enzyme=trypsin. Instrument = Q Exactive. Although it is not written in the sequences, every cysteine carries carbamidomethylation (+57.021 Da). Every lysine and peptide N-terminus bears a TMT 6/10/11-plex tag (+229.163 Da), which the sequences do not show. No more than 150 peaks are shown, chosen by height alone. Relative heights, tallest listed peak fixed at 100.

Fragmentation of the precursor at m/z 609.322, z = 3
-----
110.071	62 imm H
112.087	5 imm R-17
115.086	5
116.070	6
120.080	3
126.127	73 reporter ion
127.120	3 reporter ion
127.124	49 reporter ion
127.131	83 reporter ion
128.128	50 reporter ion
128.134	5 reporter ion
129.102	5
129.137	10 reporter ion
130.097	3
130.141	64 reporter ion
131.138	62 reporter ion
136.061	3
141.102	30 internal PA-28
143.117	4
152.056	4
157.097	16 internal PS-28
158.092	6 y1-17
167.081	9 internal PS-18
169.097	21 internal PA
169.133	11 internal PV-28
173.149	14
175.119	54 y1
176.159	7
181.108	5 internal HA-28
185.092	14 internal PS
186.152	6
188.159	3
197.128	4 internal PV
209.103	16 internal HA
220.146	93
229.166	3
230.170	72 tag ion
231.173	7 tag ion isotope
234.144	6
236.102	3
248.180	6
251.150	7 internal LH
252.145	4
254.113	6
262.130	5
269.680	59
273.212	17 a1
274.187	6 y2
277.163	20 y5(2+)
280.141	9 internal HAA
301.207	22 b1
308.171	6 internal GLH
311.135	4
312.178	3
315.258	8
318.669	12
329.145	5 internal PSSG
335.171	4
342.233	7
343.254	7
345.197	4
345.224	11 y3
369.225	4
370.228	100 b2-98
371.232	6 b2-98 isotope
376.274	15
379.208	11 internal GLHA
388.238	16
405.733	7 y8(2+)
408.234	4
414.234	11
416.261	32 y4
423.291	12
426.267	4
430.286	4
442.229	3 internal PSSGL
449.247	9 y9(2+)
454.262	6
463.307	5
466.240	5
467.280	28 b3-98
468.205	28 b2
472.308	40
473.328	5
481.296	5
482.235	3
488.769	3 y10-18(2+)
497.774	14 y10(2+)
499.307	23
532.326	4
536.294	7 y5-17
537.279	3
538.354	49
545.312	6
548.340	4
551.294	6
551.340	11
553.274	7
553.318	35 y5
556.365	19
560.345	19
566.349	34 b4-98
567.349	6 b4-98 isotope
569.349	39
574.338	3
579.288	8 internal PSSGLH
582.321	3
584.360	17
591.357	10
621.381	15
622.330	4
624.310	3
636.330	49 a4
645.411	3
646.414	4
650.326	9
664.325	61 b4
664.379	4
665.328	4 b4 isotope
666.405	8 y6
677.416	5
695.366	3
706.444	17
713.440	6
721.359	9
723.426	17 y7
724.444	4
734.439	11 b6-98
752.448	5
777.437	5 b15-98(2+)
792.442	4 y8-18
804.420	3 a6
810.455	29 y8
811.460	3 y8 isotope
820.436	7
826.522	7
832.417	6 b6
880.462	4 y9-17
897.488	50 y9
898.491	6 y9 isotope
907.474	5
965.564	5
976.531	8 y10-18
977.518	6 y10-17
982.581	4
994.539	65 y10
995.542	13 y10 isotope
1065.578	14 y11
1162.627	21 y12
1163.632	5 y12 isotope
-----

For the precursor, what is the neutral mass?
1824.944 Da [(m/z − 1.00728) × 3].

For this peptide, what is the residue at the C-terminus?
R (arginine).

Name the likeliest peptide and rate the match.
AS[Phospho]PVPAPSSGLHAAVR, 0.99